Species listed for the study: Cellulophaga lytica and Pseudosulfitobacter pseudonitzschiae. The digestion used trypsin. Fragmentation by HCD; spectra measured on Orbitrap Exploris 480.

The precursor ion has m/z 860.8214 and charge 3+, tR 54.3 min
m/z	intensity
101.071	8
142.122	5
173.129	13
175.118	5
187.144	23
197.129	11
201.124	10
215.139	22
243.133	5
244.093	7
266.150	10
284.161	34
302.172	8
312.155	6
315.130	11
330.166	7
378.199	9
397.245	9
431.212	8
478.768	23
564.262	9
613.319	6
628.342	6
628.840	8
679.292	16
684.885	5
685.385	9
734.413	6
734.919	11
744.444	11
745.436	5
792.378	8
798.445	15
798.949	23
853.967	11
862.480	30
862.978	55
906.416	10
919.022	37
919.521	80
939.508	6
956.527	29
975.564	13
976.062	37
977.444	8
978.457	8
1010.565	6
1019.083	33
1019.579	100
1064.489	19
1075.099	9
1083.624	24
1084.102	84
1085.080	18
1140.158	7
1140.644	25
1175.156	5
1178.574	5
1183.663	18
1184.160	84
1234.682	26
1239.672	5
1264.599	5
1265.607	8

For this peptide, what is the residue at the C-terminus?
R, that is, arginine.

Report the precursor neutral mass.
Neutral mass: 2579.442 Da; formula: (m/z − 1.00728) × 3.

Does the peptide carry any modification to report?
No modification to report.

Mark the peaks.
175.118 (y1 +R), 744.444 (y6), 956.527 (y8 +PD), 478.768 (y8^2+), 628.342 (y11^2+ +AID), 684.885 (y12^2+ +I), 734.413 (y13^2+ +V), 798.445 (y14^2+ +Q), 862.480 (y15^2+ +Q), 919.022 (y16^2+ +L), 975.564 (y17^2+ +L), 1019.083 (y18^2+ +S), 1140.158 (y20^2+ +LE), 1183.663 (y21^2+ +S), 215.139 (b2 +IT), 302.172 (b3 +S), 939.508 (y8-NH3), 853.967 (y15-NH3^2+), 1010.565 (y18-NH3^2+), 1075.099 (y19-NH3^2+), 1175.156 (y21-NH3^2+), 197.129 (b2-H2O), 284.161 (b3-H2O), 397.245 (b4-H2O), 613.319 (b6-H2O), 187.144 (a2), 312.155 (internal-SLE-H2O), 330.166 (internal-SLE), 431.212 (internal-TSLE), 101.071 (imm(Q)), 628.840 (y11^2+ isotope), 685.385 (y12^2+ isotope), 798.949 (y14^2+ isotope), 862.978 (y15^2+ isotope), 919.521 (y16^2+ isotope)

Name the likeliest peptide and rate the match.
* ITSLESLLQQVIAIDPDRQTALR (99%)